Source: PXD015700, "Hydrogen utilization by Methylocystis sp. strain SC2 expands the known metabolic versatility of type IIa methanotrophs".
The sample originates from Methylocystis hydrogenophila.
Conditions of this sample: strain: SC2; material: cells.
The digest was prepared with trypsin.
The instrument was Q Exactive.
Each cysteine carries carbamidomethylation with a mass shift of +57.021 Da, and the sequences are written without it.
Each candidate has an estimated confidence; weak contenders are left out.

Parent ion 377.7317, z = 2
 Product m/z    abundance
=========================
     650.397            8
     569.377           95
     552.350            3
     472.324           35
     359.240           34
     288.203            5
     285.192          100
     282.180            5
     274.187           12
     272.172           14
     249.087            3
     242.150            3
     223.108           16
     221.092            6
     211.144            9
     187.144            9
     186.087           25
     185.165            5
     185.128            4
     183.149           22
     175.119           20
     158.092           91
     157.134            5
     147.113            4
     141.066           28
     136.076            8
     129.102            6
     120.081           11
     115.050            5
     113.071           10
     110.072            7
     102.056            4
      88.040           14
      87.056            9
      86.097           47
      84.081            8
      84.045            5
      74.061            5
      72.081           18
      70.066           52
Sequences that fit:
1. GQPLALR (0.98)
Modifications: none | Molecular formula: C33H59N11O9 | Calculated mass: 753.4497 Da | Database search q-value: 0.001 | Observed mass: 753.449 Da | Order not fixed by the main ion series: G1-Q2
Peaks accounted for: y(1) (175.119), y(2) (288.203), y(3) (359.240), y(4) (472.324), y(5) (569.377), y(5) 2+ (285.192), b(2) (186.087), y(5)-NH3 (552.350), a(2) (158.092), int LA-CO (157.134), int PL-CO (183.149), int LA (185.128), int PL (211.144), int PLA (282.180), Imm-P (70.066), Imm-Q-NH3 (84.045), Imm-L/I (86.097)